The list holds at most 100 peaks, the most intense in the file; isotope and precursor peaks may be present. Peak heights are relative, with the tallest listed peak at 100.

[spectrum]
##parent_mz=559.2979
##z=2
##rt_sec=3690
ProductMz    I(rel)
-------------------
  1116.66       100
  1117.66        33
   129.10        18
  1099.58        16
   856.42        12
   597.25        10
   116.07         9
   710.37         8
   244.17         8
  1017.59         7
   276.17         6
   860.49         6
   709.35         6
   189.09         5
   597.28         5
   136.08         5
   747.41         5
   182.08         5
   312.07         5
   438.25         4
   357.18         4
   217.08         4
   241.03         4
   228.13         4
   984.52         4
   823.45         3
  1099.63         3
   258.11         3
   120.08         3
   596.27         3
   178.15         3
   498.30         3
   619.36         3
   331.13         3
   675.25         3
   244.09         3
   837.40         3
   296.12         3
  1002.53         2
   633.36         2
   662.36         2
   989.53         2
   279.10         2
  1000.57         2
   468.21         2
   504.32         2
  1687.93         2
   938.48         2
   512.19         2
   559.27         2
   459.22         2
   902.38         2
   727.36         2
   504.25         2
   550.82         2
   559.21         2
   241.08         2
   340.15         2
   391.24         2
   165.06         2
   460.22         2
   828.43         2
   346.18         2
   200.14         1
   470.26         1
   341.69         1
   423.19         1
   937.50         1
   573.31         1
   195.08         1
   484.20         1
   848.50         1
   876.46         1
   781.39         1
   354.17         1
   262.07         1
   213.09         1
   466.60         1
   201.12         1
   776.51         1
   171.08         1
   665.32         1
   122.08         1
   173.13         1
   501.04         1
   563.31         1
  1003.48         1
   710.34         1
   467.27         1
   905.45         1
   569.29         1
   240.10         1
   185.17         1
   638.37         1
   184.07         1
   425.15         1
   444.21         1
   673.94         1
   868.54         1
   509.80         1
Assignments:
m/z 116.07: y1 +P
m/z 244.17: y2 +K
m/z 391.24: y3 +F
m/z 504.32: y4 +L
m/z 633.36: y5 +E
m/z 747.41: y6 +N
m/z 860.49: y7 +L
m/z 989.53: y8 +E
m/z 258.11: b2 +QE
m/z 727.36: b6
m/z 1002.53: b8 +FK
m/z 240.10: b2-H2O
m/z 241.08: b2-NH3
m/z 354.17: b3-NH3
m/z 468.21: b4-NH3
m/z 596.27: b5-H2O
m/z 597.25: b5-NH3
m/z 709.35: b6-H2O
m/z 710.34: b6-NH3
m/z 856.42: b7-H2O
m/z 984.52: b8-H2O
m/z 357.18: internal ELN
m/z 470.26: internal LNEL
m/z 504.25: internal NELF
m/z 120.08: Imm-F
Best match: QELNELFKP
Assignment confidence: very high, 99%
Alternatives: none found
Calculated monoisotopic mass: 1116.5815 Da; Share of listed intensity explained: 23%; Cleavages seen: 8 of 8; Protein match: Zinc finger CCCH domain-containing protein 15 (ZC3H15, Q8WU90); Order taken from the database: none

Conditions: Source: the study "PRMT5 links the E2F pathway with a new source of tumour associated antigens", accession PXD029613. The sample material stems from Homo sapiens. The samples were not digested with a protease. Acquisition was done on Orbitrap Fusion Lumos.